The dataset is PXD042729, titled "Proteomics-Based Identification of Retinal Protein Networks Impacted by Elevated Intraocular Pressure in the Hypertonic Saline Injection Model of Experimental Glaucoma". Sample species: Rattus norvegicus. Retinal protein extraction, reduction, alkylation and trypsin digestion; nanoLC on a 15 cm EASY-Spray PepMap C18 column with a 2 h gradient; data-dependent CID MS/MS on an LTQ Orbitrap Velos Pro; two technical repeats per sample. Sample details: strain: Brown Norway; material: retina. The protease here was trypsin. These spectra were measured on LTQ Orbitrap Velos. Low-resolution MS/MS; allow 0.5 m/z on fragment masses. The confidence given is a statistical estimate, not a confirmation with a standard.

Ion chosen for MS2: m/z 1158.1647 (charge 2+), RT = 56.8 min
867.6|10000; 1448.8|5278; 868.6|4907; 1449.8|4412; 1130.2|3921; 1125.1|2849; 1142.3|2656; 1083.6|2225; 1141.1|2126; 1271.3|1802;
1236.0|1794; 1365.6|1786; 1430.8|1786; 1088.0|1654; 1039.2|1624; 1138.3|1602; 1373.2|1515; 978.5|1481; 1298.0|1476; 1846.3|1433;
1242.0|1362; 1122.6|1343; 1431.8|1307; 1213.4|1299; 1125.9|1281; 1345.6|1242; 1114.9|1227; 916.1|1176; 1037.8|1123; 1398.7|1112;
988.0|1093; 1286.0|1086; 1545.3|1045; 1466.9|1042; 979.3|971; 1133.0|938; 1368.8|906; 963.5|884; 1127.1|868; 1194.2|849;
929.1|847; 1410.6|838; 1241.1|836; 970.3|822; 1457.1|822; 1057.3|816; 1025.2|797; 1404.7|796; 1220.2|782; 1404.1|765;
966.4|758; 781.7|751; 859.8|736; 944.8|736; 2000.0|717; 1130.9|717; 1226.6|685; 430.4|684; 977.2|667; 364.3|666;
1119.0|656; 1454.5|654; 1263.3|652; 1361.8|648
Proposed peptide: VIFVQGGGTGQFSAVPLNLIGLK (90%)
Molecular formula: C108H175N27O29
Calculated mass: 2314.3049 Da
Share of listed intensity explained: 33%
Cleavages seen: 6 of 22
Observed mass: 2314.315 Da
Order taken from the database: V1-F3, Q5-T9, G10-S13, A14-V15, P16-L19, I20-K23
Ion assignments: 867.6 = y8+, 1448.8 = b15+, 868.6 = y8+ 13C, 1449.8 = b15+ 13C, 1430.8 = b15-H2O+, 978.5 = y20++, 1037.8 = y10+, 929.1 = y19++, 1457.1 = y14+, 859.8 = b9+, 430.4 = y4+